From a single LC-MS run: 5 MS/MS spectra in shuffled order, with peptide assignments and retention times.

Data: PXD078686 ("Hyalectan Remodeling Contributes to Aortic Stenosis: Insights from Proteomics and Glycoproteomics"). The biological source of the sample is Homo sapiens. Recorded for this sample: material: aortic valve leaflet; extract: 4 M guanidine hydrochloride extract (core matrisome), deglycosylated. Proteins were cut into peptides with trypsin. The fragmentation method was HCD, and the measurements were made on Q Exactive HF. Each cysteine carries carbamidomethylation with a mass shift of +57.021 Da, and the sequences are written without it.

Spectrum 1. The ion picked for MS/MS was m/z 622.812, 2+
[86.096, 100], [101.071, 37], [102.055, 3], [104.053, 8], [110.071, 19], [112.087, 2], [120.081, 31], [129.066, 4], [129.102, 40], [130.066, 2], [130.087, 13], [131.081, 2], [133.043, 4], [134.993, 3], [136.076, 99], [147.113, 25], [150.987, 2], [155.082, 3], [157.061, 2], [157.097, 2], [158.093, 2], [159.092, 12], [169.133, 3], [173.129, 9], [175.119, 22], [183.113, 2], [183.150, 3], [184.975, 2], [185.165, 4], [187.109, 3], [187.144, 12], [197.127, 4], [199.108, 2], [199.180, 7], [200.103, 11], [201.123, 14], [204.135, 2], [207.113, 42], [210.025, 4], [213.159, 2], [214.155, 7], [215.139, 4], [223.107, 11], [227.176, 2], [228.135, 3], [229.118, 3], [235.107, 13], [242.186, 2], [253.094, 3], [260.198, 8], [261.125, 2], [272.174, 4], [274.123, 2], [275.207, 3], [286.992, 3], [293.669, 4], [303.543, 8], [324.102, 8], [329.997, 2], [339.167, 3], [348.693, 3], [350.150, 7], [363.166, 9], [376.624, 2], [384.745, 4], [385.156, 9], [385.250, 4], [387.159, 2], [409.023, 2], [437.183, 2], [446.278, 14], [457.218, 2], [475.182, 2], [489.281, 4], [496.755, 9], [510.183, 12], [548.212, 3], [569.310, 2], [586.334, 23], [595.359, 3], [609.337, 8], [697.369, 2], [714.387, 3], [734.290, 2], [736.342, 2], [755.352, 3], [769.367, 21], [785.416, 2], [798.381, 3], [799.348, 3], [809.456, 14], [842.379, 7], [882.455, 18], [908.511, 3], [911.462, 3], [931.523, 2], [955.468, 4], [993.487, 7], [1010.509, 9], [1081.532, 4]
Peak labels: 147.113 [y(1) +K] | 260.198 [y(2) +I] | 446.278 [y(3) +W] | 609.337 [y(4) +Y] | 769.367 [y(5) +C] | 882.455 [y(6) +I] | 1010.509 [y(7) +Q] | 1081.532 [y(8) +A] | 235.107 [b(2) +YA] | 363.166 [b(3) +Q] | 799.348 [b(6) +ICY] | 129.102 [y(1)-H2O] | 130.087 [y(1)-NH3] | 242.186 [y(2)-H2O] | 993.487 [y(7)-NH3] | 207.113 [a(2)] | 200.103 [int. AQ] | 274.123 [int. IC] | 324.102 [int. CY] | 350.150 [int. YW] | 437.183 [int. ICY] | 510.183 [int. CYW] | 86.096 [imm. L/I] | 101.071 [imm. Q] | 133.043 [imm. C(cam)] | 136.076 [imm. Y] | 159.092 [imm. W]
Putative IDs:
* YAQICYWIK, very strong
tR = 61.0 min

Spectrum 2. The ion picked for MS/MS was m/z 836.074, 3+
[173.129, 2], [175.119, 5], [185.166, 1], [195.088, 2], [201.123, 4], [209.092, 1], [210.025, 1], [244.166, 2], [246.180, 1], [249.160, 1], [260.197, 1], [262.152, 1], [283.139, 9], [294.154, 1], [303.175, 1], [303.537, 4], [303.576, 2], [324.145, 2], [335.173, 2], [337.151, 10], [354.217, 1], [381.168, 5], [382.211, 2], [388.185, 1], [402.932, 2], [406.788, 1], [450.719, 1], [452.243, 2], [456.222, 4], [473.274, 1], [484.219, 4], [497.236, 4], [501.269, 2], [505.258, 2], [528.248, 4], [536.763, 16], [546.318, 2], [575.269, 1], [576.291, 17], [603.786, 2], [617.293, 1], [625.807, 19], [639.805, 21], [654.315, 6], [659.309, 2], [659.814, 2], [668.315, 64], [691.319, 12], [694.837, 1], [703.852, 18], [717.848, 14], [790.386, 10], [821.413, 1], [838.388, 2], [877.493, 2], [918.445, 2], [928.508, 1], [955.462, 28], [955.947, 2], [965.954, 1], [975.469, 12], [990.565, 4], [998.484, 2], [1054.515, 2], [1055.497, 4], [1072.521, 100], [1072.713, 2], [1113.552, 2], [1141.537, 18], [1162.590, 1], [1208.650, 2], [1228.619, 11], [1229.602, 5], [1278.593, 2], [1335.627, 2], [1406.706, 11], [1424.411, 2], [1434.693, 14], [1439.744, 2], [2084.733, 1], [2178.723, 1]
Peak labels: 175.119 [y(1) +R] | 303.175 [y(3) +AG] | 505.258 [y(5) +AM] | 576.291 [y(6) +A] | 691.319 [y(7) +D] | 790.386 [y(8) +V] | 918.445 [y(9) +Q] | 975.469 [y(10) +G] | 1072.521 [y(11) +P] | 536.763 [y(11)++] | 1228.619 [y(13) +GV] | 209.092 [b(2) +(-17.03)-QP] | 337.151 [b(3) +Q] | 484.219 [b(4) +F] | 955.462 [b(8)] | 1141.537 [b(9) +W] | 1278.593 [b(10) +H] | 639.805 [b(10)++] | 1335.627 [b(11) +G] | 668.315 [b(11)++] | 1434.693 [b(12) +V] | 717.848 [b(12)++] | 965.954 [b(17)++] | 450.719 [y(9)-H2O++] | 1054.515 [y(11)-H2O] | 1055.497 [y(11)-NH3] | 528.248 [y(11)-NH3++] | 659.309 [b(11)-H2O++] | 456.222 [a(4)] | 1113.552 [a(9)] | 173.129 [int. IS-CO] | 195.088 [int. HG] | 201.123 [int. IS] | 283.139 [int. PGQ] | 294.154 [int. HGV] | 324.145 [int. WH] | 381.168 [int. WHG] | 382.211 [int. VPGQ] | 497.236 [int. PGQVD] | 659.814 [b(11)-H2O++ iso1]
Putative IDs:
* (-17.03)-QPQFISRDWHGVPGQVDAAMAGR, very strong
tR = 68.6 min

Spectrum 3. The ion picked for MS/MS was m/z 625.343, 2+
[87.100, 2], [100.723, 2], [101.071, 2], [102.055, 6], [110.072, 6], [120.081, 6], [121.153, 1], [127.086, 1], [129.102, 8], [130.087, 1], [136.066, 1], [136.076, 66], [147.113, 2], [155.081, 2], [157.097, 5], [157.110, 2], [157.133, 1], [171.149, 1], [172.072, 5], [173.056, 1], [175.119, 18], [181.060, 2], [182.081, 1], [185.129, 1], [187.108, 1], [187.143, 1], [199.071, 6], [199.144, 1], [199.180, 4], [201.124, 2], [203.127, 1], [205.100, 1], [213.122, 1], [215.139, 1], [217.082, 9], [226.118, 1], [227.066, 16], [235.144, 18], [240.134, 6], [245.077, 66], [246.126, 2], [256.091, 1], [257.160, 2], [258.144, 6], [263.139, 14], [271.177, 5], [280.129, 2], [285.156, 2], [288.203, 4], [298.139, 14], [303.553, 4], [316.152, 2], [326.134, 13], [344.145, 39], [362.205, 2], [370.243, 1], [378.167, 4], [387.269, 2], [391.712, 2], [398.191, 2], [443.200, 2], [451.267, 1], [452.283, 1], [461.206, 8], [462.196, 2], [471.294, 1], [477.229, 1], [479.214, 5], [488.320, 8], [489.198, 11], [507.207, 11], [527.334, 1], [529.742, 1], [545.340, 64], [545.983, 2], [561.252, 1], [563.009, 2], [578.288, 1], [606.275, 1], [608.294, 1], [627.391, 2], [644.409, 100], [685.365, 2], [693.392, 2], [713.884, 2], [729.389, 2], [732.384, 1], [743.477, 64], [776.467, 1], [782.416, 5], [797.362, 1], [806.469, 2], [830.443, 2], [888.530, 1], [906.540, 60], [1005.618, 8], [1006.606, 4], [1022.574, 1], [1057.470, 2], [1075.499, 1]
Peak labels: 175.119 [y(1) +R] | 288.203 [y(2) +L] | 387.269 [y(3) +V] | 488.320 [y(4) +T] | 545.340 [y(5) +G] | 644.409 [y(6) +V] | 743.477 [y(7) +V] | 906.540 [y(8) +Y] | 245.077 [b(2) +ED] | 344.145 [b(3) +V] | 507.207 [b(4) +Y] | 606.275 [b(5) +V] | 157.110 [y(1)-H2O] | 271.177 [y(2)-NH3] | 370.243 [y(3)-NH3] | 471.294 [y(4)-NH3] | 527.334 [y(5)-H2O] | 888.530 [y(8)-H2O] | 227.066 [b(2)-H2O] | 326.134 [b(3)-H2O] | 489.198 [b(4)-H2O] | 102.055 [a(1)] | 217.082 [a(2)] | 316.152 [a(3)] | 479.214 [a(4)] | 129.102 [int. VG-CO] | 157.097 [int. VG] | 171.149 [int. VV-CO] | 199.144 [int. VV] | 201.124 [int. TV] | 235.144 [int. VY-CO] | 240.134 [int. VGT-H2O] | 258.144 [int. VGT] | 263.139 [int. VY] | 362.205 [int. VYV] | 378.167 [int. DVY] | 136.076 [imm. Y]
Putative IDs:
* EDVYVVGTVLR, very strong
tR = 60.2 min

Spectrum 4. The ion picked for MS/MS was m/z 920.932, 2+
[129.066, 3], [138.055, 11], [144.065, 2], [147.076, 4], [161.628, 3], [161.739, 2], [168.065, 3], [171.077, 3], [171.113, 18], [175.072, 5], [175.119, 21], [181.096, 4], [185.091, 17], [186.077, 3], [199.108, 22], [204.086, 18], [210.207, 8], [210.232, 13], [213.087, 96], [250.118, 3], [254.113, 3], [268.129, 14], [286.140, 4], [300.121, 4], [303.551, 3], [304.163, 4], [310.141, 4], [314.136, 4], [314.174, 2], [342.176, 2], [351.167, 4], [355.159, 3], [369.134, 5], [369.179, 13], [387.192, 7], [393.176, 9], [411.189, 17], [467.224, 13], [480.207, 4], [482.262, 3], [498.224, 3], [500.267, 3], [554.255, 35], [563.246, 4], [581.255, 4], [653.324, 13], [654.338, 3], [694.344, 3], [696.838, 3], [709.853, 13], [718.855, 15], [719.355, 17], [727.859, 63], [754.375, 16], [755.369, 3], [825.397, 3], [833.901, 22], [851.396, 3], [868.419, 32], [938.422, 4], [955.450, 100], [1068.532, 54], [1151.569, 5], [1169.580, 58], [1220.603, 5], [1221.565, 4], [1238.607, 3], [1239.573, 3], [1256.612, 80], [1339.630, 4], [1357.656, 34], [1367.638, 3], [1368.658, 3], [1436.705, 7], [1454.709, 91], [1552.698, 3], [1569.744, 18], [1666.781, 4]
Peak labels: 175.119 [y(1) +R] | 304.163 [y(2) +E] | 467.224 [y(3) +Y] | 554.255 [y(4) +S] | 653.324 [y(5) +V] | 754.375 [y(6) +T] | 868.419 [y(7) +N] | 955.450 [y(8) +S] | 1068.532 [y(9) +L] | 1169.580 [y(10) +T] | 1256.612 [y(11) +S] | 1357.656 [y(12) +T] | 1454.709 [y(13) +P] | 727.859 [y(13)++] | 1569.744 [y(14) +D] | 1666.781 [y(15) +P] | 833.901 [y(15)++] | 175.072 [b(2) +SS] | 851.396 [y(7)-NH3] | 938.422 [y(8)-NH3] | 1151.569 [y(10)-H2O] | 1238.607 [y(11)-H2O] | 1239.573 [y(11)-NH3] | 1339.630 [y(12)-H2O] | 1436.705 [y(13)-H2O] | 718.855 [y(13)-H2O++] | 719.355 [y(13)-NH3++] | 1552.698 [y(14)-NH3] | 825.397 [y(15)-NH3++] | 254.113 [b(3)-H2O] | 369.134 [b(4)-H2O] | 147.076 [a(2)] | 171.113 [int. PT-CO] | 181.096 [int. PT-H2O] | 185.091 [int. SP] | 199.108 [int. PT] | 213.087 [int. PD] | 268.129 [int. PTS-H2O] | 286.140 [int. PTS] | 300.121 [int. SPD] | 310.141 [int. PDP] | 314.136 [int. DPT] | 411.189 [int. PDPT]
Putative IDs:
* SSPDPTSTLSNTVSYER, very strong
tR = 44.9 min

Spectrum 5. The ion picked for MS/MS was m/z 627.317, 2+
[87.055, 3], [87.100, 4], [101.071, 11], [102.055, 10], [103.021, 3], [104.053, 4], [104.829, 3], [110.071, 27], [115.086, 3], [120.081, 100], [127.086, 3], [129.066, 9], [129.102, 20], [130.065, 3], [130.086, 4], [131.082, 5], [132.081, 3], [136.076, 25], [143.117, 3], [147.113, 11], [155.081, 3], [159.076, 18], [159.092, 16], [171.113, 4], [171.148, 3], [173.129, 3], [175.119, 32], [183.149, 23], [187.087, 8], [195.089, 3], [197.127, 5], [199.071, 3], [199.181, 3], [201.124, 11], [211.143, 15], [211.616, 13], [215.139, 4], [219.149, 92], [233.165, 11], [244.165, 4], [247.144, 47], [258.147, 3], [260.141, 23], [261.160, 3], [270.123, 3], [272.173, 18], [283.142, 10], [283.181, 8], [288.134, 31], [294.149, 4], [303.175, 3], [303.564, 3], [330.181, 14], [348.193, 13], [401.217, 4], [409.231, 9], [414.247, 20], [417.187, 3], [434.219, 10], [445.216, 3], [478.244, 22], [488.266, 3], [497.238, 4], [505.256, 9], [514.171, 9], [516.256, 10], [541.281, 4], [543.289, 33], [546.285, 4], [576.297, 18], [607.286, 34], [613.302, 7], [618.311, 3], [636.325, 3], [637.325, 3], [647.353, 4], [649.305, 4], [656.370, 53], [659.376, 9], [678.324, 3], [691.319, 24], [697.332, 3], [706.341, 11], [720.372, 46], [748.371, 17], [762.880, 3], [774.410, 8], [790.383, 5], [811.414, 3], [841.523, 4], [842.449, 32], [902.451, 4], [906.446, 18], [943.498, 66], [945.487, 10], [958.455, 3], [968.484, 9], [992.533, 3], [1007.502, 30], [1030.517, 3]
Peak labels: 175.119 [y(1) +R] | 478.244 [y(4) +GVM(+15.99)] | 607.286 [y(5) +E] | 720.372 [y(6) +I] | 906.446 [y(7) +W] | 1007.502 [y(8) +T] | 247.144 [b(2) +FV] | 348.193 [b(3) +T] | 647.353 [b(5) +WI] | 414.247 [y(4)-CH4SO] | 543.289 [y(5)-CH4SO] | 656.370 [y(6)-CH4SO] | 842.449 [y(7)-CH4SO] | 445.216 [y(7)-NH3++] | 943.498 [y(8)-CH4SO] | 330.181 [b(3)-H2O] | 516.256 [b(4)-H2O] | 219.149 [a(2)] | 618.311 [p-H2O++] | 401.217 [int. TWI] | 102.055 [imm. E] | 104.053 [imm. M] | 120.081 [imm. F] | 159.092 [imm. W]
Putative IDs:
* FVTWIEGVM(+15.99)R, strong
tR = 63.2 min